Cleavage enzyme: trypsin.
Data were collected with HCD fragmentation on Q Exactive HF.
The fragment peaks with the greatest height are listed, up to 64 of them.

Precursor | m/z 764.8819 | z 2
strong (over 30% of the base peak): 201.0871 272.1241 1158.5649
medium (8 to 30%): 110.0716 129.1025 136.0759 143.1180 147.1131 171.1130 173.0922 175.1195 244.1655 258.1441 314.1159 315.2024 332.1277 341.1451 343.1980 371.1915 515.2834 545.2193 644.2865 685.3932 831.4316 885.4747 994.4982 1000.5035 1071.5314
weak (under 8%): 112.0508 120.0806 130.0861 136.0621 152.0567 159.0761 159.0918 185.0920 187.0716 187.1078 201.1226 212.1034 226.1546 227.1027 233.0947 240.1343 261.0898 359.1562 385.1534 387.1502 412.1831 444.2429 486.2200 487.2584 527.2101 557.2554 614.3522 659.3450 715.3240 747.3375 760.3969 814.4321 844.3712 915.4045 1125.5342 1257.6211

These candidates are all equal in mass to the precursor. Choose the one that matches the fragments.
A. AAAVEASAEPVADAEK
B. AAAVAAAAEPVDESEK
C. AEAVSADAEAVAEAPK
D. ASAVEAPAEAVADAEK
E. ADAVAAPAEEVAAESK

AEAVSADAEAVAEAPK, choice C.

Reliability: near certain
Fragment ions: 272.1241 b3, 201.0871 b2, 1158.5649 y12, 244.1655 y2, 173.0922 a2, 515.2834 y5, 143.1180 int(AV-28), 315.2024 y3, 147.1131 y1, 1071.5314 y11, 129.1025 y1-18, 1000.5035 y10, 343.1980 a4, 371.1915 b4, 171.1130 int(AV), 644.2865 b7, 685.3932 y7, 258.1441 int(AVS), 885.4747 y9, 159.0761 int(SA), 187.1078 int(VS), 814.4321 y8, 614.3522 y6, 387.1502 int(ADAE), 444.2429 y4, 240.1343 int(AVS-18), 187.0716 int(AD), 844.3712 b9, 715.3240 b8, 915.4045 b10, 130.0861 y1-17, 226.1546 y2-18, 1257.6211 y13